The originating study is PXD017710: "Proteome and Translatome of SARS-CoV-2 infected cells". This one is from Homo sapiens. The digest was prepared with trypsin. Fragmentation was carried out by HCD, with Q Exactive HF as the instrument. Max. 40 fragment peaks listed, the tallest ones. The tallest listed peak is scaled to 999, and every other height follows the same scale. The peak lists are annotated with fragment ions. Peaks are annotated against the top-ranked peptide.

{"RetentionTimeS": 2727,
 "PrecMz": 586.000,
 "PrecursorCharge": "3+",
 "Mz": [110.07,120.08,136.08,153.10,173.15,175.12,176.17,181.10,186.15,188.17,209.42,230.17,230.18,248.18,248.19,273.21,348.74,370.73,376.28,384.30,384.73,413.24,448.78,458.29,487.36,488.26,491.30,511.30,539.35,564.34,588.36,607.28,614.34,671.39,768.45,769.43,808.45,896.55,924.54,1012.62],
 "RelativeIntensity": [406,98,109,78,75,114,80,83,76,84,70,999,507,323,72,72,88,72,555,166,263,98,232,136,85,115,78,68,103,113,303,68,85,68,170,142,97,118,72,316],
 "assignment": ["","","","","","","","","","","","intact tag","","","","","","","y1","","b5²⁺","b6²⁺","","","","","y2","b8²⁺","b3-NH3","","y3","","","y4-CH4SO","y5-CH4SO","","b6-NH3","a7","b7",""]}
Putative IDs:
1) (tmt)-LGRPDGVPM(ox)PDK(tmt) - 99%
Mods: a TMT 6/10/11-plex tag on the N-terminus, oxidation on M9 and a TMT 6/10/11-plex tag on K12 | Intensity explained: 44% | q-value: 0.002 | Termini: one end was not made by the enzyme | Residues the ladder does not order: L1-D5